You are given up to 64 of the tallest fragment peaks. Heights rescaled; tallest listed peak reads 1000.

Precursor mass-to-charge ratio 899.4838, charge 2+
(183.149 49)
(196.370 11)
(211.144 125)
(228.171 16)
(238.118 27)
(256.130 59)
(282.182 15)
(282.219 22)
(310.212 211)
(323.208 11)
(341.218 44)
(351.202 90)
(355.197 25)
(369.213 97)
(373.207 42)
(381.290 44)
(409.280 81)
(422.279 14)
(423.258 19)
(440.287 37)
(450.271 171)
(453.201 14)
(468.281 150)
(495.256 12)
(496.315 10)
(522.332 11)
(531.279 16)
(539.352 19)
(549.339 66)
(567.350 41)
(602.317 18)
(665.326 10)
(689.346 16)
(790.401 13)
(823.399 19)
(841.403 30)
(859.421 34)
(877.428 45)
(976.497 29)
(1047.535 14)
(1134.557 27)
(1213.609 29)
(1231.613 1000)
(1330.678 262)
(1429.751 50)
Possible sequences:
#1 SAPLVVPSAVSTSASAPEK (prob. 99%)
Modifications: none | Calculated monoisotopic mass: 1796.9520 Da | Precursor error: +0.6 ppm | Explained intensity: 92% | Protein: Nucleoporin NUP37 (SMACR_12120, A0A8S8ZJ34) | Residues: 439-457 | Taxon: Sordaria macrospora
Fragment matches: 183.149 [PL-CO internal] | 211.144 [PL internal] | 238.118 [b3-H2O] | 256.130 [b3] | 282.182 [APL internal] | 310.212 [PLV internal] | 341.218 [a4] | 351.202 [b4-H2O] | 355.197 [y3-H2O] | 369.213 [b4] | 373.207 [y3] | 409.280 [PLVV internal] | 440.287 [a5] | 450.271 [b5-H2O] | 468.281 [b5] | 531.279 [y5] | 539.352 [a6] | 549.339 [b6-H2O] | 567.350 [b6] | 602.317 [y6] | 689.346 [y7] | 790.401 [y8] | 859.421 [y9-H2O] | 877.428 [y9] | 976.497 [y10] | 1047.535 [y11] | 1134.557 [y12] | 1213.609 [y13-H2O] | 1231.613 [y13] | 1330.678 [y14] | 1429.751 [y15]

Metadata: The sample was sourced from Sordaria macrospora. Proteins were subjected to digestion with trypsin.